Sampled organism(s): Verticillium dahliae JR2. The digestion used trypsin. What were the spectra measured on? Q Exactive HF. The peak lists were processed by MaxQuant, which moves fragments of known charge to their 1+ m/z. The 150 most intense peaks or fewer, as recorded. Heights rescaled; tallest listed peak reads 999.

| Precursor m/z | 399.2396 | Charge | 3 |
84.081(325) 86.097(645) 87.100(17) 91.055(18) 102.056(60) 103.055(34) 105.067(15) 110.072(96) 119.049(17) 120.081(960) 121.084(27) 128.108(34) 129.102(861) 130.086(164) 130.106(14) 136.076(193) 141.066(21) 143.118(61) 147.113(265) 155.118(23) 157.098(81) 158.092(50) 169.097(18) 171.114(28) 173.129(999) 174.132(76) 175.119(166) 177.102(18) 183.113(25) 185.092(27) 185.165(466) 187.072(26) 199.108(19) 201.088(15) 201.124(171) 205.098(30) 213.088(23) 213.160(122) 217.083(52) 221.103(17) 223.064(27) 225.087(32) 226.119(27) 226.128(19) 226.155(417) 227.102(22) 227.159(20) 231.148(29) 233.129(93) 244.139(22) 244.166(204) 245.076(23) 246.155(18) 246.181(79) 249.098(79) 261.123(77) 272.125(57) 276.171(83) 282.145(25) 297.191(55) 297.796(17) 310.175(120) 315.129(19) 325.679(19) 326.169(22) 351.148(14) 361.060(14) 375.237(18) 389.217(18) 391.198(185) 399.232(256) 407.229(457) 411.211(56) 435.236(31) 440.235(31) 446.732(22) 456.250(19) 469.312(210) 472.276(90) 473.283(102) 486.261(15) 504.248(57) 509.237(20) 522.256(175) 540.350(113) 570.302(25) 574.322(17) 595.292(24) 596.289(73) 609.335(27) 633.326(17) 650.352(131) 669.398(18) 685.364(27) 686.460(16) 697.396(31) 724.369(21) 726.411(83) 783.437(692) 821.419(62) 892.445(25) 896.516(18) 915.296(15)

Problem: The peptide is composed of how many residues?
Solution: It contains 12 residues.

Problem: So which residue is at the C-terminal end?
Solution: Lysine, K.

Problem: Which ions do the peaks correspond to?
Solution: 147.113: y1, 244.166: y2, 469.312: y4, 540.350: y5, 669.398: y6, 726.411: y7, 783.437: y8, 896.516: y9, 213.160: b2, 129.102: y1-18, 130.086: y1-17, 226.155: y2-18, 185.165: a2, 297.191: int APK, 315.129: int GGEA, 84.081: immonium K-17, 86.097: immonium L/I, 102.056: immonium E, 87.100: immonium L/I+i, 130.106: y1-18+i, 227.159: y2-18+i

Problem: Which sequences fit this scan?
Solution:
- VLSIGGEAPKPK: high